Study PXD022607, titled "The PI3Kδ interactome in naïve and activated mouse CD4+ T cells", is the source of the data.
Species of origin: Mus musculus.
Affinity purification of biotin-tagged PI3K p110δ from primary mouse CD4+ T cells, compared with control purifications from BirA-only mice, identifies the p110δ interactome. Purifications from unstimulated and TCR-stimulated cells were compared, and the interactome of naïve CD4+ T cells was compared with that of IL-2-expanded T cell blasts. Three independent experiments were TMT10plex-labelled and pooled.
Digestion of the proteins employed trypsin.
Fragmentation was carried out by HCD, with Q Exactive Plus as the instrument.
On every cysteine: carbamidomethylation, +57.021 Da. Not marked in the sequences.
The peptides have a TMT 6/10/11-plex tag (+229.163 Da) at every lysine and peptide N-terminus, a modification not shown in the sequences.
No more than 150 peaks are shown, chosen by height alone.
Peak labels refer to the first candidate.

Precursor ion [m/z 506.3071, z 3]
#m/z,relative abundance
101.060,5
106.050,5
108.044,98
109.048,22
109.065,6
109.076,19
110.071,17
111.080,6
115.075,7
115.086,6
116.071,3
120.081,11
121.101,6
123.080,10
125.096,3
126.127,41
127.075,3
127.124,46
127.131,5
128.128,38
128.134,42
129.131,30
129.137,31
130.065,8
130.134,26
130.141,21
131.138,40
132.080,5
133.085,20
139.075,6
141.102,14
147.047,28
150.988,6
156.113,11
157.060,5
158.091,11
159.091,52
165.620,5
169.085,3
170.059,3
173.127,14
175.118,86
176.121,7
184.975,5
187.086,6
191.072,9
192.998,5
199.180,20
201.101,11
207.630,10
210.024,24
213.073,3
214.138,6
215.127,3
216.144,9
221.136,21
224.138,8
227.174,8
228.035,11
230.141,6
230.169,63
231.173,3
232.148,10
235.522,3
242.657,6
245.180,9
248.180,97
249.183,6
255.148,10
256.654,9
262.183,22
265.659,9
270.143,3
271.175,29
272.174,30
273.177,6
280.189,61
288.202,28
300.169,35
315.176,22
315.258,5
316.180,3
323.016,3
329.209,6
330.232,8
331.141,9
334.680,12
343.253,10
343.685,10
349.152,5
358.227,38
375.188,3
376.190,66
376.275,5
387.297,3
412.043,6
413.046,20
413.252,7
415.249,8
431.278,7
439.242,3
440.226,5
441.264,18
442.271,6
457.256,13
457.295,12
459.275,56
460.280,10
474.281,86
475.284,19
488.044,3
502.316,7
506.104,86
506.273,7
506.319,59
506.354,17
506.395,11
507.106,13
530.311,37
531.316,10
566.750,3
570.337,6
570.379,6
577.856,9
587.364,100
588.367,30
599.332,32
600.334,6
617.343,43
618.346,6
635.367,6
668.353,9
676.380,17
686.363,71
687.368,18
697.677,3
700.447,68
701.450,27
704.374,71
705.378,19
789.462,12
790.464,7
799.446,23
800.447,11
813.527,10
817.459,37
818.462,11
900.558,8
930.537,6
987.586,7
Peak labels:
175.118,y1
288.202,y2
474.281,y3
587.364,y4
700.447,y5
813.527,y6
900.558,y7
987.586,y8
358.227,b1
459.275,b2
530.311,b3
617.343,b4
704.374,b5
817.459,b6
930.537,b7
158.091,y1-17
271.175,y2-17
457.256,y3-17
570.337,y4-17
441.264,b2-18
599.332,b4-18
686.363,b5-18
799.446,b6-18
330.232,a1
431.278,a2
502.316,a3
676.380,a5
789.462,a6
199.180,int. LL-28
227.174,int. LL
272.174,int. LW-28
300.169,int. LW
413.252,int. LLW
159.091,imm. W
230.169,cleaved tag
126.127,reporter
127.124,reporter
127.131,reporter
128.128,reporter
128.134,reporter
129.131,reporter
129.137,reporter
130.134,reporter
130.141,reporter
131.138,reporter
176.121,y1+i
231.173,cleaved tag+i
273.177,int. LW-28+i
442.271,b2-18+i
460.280,b2+i
475.284,y3+i
531.316,b3+i
588.367,y4+i
600.334,b4-18+i
618.346,b4+i
687.368,b5-18+i
701.450,y5+i
705.378,b5+i
790.464,a6+i
800.447,b6-18+i
818.462,b6+i
Candidate sequences: {"QTASSLLLWLR": "confident, 99%"}
Theoretical neutral mass: 1515.8976 Da
Precursor error: +1.2 ppm
Neutral mass: 1515.899 Da